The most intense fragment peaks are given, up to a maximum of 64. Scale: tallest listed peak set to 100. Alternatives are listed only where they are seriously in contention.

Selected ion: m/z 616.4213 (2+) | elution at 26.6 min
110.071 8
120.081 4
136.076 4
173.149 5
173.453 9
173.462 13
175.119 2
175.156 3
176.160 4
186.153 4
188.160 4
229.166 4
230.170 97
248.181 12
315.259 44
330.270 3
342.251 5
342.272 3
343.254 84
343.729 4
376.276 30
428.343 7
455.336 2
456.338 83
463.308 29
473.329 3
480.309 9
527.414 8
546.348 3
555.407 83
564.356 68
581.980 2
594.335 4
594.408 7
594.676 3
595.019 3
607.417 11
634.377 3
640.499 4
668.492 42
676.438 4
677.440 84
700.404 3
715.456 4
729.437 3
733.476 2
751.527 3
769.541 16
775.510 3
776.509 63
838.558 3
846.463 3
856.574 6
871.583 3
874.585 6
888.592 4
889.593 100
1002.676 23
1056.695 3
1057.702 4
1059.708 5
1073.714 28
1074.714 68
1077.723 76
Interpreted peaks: 376.28 y1, 463.31 y2, 564.36 y3, 677.44 y4, 776.51 y5, 889.59 y6, 343.25 b1, 456.34 b2, 555.41 b3, 668.49 b4, 769.54 b5, 856.57 b6, 546.35 y3-18, 871.58 y6-18, 751.53 b5-18, 838.56 b6-18, 315.26 a1, 428.34 a2, 527.41 a3, 640.50 a4, 607.42 p-18^2, 230.17 cleaved tag
Proposed sequence: [TMT6plex]-ILVITSK[TMT6plex]
P(correct): 0.99
Next best: none close
Mods: a TMT 6/10/11-plex tag on the N-terminus and a TMT 6/10/11-plex tag on K7 | Formula: C52[13C]8H108N10[15N]2O14 | Calculated mass: 1230.8317 Da | Error: -3.0 ppm | Source protein: DnaJ homolog subfamily A member 4 (DNAJA4, Q8WW22) | Species: Homo sapiens | Neutral mass: 1230.828 Da | Order not shown by the fragments: none

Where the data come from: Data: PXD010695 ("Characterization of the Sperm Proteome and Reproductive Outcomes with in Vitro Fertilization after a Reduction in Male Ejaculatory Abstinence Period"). The sample under study is from Homo sapiens. Conditions of this sample: material: sperm from semen; clinical group: normal. Proteolytic enzyme: trypsin. MS instrument: Orbitrap Fusion | fragmentation: HCD.